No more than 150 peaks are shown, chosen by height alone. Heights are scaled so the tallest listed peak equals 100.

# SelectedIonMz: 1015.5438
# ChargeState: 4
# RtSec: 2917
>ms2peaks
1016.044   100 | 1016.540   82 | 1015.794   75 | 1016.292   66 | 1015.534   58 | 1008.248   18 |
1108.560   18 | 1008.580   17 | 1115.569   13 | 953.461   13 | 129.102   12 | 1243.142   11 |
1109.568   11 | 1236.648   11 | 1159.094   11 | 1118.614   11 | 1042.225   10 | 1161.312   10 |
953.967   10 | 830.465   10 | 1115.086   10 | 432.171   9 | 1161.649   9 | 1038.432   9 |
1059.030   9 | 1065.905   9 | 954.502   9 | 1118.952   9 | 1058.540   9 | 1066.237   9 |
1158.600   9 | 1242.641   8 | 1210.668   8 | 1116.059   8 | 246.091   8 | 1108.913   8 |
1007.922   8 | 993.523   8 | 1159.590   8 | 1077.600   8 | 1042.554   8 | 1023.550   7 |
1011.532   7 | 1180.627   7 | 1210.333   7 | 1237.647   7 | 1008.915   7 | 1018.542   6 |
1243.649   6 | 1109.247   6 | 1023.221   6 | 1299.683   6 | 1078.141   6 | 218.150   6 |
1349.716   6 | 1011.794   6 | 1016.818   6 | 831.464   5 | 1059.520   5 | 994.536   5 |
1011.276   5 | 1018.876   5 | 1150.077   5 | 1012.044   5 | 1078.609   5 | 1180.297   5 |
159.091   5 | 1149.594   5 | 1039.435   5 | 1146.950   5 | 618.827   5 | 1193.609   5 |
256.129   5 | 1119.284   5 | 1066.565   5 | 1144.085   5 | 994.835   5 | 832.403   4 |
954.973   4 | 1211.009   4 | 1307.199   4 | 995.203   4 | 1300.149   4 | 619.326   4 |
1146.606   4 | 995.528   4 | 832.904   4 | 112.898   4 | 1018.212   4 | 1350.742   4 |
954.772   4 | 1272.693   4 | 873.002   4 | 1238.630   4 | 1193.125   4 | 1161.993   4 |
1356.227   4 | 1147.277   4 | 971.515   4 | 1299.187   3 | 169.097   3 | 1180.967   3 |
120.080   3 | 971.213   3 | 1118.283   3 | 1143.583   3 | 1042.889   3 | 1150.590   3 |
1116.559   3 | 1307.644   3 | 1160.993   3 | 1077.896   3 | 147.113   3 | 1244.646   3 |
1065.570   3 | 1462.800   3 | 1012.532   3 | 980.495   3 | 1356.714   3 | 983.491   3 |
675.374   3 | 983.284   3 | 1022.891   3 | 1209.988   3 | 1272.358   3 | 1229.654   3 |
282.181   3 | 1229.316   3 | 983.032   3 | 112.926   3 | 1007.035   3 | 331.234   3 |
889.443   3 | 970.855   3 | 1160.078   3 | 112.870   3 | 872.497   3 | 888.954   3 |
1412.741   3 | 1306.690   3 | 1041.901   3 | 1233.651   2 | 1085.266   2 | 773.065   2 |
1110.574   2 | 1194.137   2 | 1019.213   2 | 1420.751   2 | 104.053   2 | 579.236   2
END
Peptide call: MNWFKTDDIRIQDIEPLISPAILIKDYPATTEIAK
How sure: 0.99
Mass error: +0.6 ppm | Intensity explained: 36% | Cleavages seen: 22 of 34 | Protein's organism: Akkermansia muciniphila | Neutral mass: 4058.146 Da | Order taken from the database: M1-N2, T6-D8, I9-R10, I11-D13, P16-L17, P20-A21, P28-E32
Annotated peaks: 147.113 [y1] | 218.150 [y2] | 331.234 [y3] | 830.465 [y8] | 993.523 [y9] | 1108.560 [y10] | 1236.648 [y11] | 618.827 [y11++] | 1349.716 [y12] | 675.374 [y12++] | 1462.800 [y13] | 872.497 [y16++] | 1007.922 [y27+++] | 1118.283 [y30+++] | 1160.993 [y31+++] | 1209.988 [y32+++] | 246.091 [b2] | 432.171 [b3] | 579.236 [b4] | 1038.432 [b8] | 1307.644 [b10] | 832.403 [b13++] | 888.954 [b14++] | 953.461 [b15++] | 1058.540 [b17++] | 1115.086 [b18++] | 1158.600 [b19++] | 1242.641 [b21++] | 1299.187 [b22++] | 1022.891 [b26+++] | 129.102 [y1-H2O] | 1149.594 [b19-H2O++] | 1150.077 [b19-NH3++] | 1233.651 [b21-H2O++] | 1011.276 [prec-NH3++++] | 169.097 [PA internal] | 256.129 [SPA internal] | 282.181 [PAI internal] | 104.053 [immonium M] | 120.080 [immonium F] | 159.091 [immonium W] | 619.326 [y11++ isotope] | 831.464 [y8 isotope] | 832.904 [b13++ isotope] | 873.002 [y16++ isotope] | 953.967 [b15++ isotope] | 994.536 [y9 isotope] | 1008.248 [y27+++ isotope] | 1008.580 [y27+++ 2nd isotope] | 1008.915 [y27+++ 3rd isotope] | 1011.532 [prec-NH3++++ isotope] | 1023.221 [b26+++ isotope] | 1023.550 [b26+++ 2nd isotope] | 1039.435 [b8 isotope] | 1109.568 [y10 isotope] | 1110.574 [y10 2nd isotope] | 1118.614 [y30+++ isotope] | 1118.952 [y30+++ 2nd isotope] | 1119.284 [y30+++ 3rd isotope] | 1159.094 [b19++ isotope] | 1159.590 [b19++ 2nd isotope] | 1237.647 [y11 isotope] | 1243.142 [b21++ isotope] | 1243.649 [b21++ 2nd isotope] | 1299.683 [b22++ isotope]

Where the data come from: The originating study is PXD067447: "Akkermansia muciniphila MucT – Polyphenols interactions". The biological source of the sample is Akkermansia muciniphila ATCC BAA-835. The study examines how the gut bacterium Akkermansia muciniphila MucT adapts at the proteome level to dietary proanthocyanidins, with attention to iron acquisition and xenosiderophore uptake. Cultures were grown in basal medium with cranberry PACs, grape skin PACs, urolithin A or a vehicle control, in triplicate, and harvested after 12 and 21 hours. Experimental condition: strain: MucT (ATCC BAA-835); material: cells; medium: basal medium; treatment: vehicle control; time: 21 h. The proteins were cleaved with trypsin. Mass spectrometer: Orbitrap Exploris 480. Fragmentation method: HCD.